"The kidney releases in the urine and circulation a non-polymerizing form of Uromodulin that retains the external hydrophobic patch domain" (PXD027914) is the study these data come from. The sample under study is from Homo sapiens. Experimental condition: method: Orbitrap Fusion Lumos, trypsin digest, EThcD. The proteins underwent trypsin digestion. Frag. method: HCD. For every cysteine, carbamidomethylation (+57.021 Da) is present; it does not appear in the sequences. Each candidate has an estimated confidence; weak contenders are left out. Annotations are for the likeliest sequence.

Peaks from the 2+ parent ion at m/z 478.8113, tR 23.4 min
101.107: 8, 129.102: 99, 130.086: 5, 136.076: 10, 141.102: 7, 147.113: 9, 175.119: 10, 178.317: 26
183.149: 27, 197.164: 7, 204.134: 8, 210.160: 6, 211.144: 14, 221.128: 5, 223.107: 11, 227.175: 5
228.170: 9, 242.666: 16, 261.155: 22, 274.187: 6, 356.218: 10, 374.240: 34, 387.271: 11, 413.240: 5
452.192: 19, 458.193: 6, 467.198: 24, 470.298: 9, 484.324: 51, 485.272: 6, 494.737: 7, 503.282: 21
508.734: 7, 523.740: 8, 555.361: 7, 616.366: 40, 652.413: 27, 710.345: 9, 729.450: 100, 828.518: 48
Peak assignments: y1 +K at 147.113, y5 at 616.366, y6 +L at 729.450, y7 +V at 828.518, b2 +KV at 228.170, b4 +LE at 470.298, y1-H2O at 129.102, y1-NH3 at 130.086, b2-H2O at 210.160, b2-NH3 at 211.144, a1 at 101.107
Putative IDs:
#1 KVLEQLVK - 0.95
Formula: C44H81N11O12; Precursor mass error: +1.5 ppm; Intensity explained: 46%; Backbone bonds with an ion: 5 of 7; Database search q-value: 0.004; Protein: TPR and ankyrin repeat-containing protein 1 (TRANK1, O15050); Protein positions: 332-339; Protein's organism: Homo sapiens; Measured neutral mass: 955.608 Da; Order taken from the database: Q5-V7